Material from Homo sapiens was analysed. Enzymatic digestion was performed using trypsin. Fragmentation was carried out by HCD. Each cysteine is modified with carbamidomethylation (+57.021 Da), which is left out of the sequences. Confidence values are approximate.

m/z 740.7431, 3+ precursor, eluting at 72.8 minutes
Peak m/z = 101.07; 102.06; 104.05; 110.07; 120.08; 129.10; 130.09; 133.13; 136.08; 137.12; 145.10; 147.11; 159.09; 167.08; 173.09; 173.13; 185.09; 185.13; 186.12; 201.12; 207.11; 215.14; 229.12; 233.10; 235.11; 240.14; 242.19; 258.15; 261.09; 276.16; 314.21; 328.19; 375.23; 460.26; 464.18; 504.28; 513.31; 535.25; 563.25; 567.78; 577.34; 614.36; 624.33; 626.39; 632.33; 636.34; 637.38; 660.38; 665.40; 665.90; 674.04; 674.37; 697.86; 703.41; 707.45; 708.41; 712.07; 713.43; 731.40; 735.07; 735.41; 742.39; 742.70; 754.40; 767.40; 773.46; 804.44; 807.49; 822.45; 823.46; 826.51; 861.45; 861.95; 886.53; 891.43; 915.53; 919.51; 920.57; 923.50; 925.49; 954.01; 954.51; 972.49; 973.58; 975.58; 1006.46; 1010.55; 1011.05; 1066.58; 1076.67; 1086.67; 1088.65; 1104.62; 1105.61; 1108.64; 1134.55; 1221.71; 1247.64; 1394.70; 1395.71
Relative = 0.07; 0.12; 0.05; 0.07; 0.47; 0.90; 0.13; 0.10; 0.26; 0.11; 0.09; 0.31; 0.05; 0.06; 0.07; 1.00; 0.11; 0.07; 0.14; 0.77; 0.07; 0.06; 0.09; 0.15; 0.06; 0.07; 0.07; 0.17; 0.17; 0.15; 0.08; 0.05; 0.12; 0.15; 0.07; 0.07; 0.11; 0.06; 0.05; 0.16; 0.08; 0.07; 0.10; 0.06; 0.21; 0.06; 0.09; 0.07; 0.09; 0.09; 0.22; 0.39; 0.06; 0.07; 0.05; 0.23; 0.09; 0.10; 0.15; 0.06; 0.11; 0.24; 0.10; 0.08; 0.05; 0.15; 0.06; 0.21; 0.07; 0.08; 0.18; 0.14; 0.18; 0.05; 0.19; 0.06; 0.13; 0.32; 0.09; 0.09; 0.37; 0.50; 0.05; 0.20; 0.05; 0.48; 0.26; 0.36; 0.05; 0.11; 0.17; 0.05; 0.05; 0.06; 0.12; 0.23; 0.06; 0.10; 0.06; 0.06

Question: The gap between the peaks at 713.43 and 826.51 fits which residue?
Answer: The gap is 113.08, which matches leucine or isoleucine (L/I), residue mass 113.08.

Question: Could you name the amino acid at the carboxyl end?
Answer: Lysine, i.e. K.

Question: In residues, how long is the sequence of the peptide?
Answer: Number of residues: 20.

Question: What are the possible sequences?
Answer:
#1 SLLGKDVLFLKDCVGAEVEK: confident, 99%

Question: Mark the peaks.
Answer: E immonium (102.06), F immonium (120.08), y1-H2O (129.10), y1-NH3 (130.09), y1 (147.11), a2 (173.13), int. GK (186.12), b2 (201.12), int. EV (229.12), int. LK (242.19), y2-H2O (258.15), y2 (276.16), b3 (314.21), int. DVL (328.19), y3 (375.23), y4 (504.28), y10^2 (567.78), b6 (614.36), y11^2 (624.33), y6 (632.33), y17^3 (636.34), b12^2 (665.40), y18^3 (674.04), y18^3 M+1 (674.37), y12^2 (697.86), b7 (713.43), y7 (731.40), precursor-NH3^3 (735.07), y13^2 (754.40), b15^2 (823.46), b8 (826.51), y15^2 (861.45), y15^2 M+1 (861.95), y8 (891.43), b17^2 (923.50), y16^2 (925.49), y17^2 (954.01), y17^2 M+1 (954.51), b9 (973.58), y9 (1006.46), y18^2 (1010.55), y18^2 M+1 (1011.05), b10 (1086.67), y10 (1134.55), y11 (1247.64), y12 (1394.70), y12 M+1 (1395.71)